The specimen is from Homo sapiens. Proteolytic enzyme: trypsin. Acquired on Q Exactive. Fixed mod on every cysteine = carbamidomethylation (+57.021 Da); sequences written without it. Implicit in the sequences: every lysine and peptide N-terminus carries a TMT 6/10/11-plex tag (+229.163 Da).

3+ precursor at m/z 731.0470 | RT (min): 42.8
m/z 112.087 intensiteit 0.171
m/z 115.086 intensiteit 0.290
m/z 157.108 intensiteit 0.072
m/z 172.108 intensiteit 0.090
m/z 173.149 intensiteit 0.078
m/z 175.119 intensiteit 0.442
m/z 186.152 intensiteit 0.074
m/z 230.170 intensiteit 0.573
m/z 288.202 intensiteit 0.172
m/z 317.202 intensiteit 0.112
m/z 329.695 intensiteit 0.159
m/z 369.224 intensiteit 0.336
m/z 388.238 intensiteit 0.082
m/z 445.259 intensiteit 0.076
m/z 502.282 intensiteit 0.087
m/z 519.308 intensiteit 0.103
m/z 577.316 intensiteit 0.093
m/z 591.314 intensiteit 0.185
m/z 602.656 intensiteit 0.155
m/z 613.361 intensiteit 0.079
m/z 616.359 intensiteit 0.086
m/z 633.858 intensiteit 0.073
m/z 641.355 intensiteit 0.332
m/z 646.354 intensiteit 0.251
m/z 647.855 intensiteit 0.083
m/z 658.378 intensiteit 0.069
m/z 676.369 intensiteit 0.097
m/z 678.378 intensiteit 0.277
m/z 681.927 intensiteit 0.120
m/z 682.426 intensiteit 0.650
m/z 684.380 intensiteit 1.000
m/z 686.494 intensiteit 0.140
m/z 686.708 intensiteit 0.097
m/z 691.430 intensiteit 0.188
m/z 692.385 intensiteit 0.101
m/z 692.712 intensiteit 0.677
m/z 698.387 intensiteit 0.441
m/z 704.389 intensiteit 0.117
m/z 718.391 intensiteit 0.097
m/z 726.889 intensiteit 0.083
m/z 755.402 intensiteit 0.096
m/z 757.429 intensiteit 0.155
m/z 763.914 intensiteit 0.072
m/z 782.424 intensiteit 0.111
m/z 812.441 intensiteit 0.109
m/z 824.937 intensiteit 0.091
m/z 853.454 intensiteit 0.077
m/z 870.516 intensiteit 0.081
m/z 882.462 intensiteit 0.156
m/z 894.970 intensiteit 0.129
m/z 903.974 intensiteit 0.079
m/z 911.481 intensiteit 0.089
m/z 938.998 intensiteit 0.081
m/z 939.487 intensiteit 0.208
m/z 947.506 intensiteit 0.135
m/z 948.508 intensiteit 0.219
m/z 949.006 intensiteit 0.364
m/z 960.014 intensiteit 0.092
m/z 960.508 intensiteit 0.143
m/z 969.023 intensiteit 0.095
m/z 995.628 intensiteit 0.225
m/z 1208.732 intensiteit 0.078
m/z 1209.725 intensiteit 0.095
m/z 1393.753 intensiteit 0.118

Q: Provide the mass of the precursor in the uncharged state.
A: The neutral mass is 2190.119 Da, from (m/z − 1.00728) × 3.

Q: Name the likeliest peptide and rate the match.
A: SAGGRPGSGPQLGTGRGT[Phospho]LR
Probability: 95%
Other contenders: SAGGRPGSGPQLGT[Phospho]GRGTLR, 5%
The peaks do not settle the modification site.

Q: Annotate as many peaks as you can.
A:
m/z 230.170: cleaved tag
m/z 175.119: y1
m/z 698.387: precursor-H3PO4³⁺
m/z 641.355: b5-NH3
m/z 939.487: b9-NH3
m/z 591.314: b11²⁺
m/z 288.202: y2
m/z 112.087: imm R-NH3
m/z 329.695: b5²⁺
m/z 882.462: b8-NH3
m/z 960.508: b19-H3PO4²⁺ iso1
m/z 317.202: b1
m/z 676.369: b13²⁺
m/z 755.402: b15²⁺
m/z 960.014: b19-H3PO4²⁺
m/z 824.937: b16-NH3²⁺
m/z 502.282: b4
m/z 726.889: b14²⁺
m/z 647.855: b12²⁺
m/z 388.238: b2
m/z 853.454: b17-NH3²⁺
m/z 445.259: b3
m/z 157.108: y1-H2O
m/z 658.378: b5